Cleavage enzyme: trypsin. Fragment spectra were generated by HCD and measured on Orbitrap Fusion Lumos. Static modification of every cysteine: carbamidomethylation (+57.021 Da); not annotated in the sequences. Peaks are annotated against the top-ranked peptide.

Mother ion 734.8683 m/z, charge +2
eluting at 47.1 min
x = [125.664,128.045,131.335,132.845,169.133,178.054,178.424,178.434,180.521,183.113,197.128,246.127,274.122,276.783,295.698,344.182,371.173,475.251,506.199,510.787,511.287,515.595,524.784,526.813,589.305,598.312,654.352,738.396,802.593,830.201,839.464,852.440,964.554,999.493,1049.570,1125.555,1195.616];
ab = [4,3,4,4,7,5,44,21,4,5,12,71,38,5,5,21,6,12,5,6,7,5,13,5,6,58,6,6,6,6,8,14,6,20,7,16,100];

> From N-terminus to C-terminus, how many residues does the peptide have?
Residue count: 13.

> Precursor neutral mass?
1467.722 Da, the result of (m/z minus 1.00728) times 2.

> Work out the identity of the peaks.
- y3+ +PVE, 344.182
- y6+ +PVN, 654.352
- y8+ +GK, 839.464
- y9+ +C, 999.493
- y11+ +PV, 1195.616
- y11++, 598.312
- b2+ +CL, 274.122
- b3+ +P, 371.173
- b10+, 1125.555
- y11-H2O++, 589.305
- a2+, 246.127
- internal PV-CO, 169.133
- internal PV, 197.128

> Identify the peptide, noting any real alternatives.
CLPVCGKPVNPVE (very strong)

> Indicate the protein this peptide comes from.
Complement C1r subcomponent (C1R, P00736), residues 447 to 459.

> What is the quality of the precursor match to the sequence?
Compared with the calculated m/z (734.8680), the error amounts to +0.4 ppm.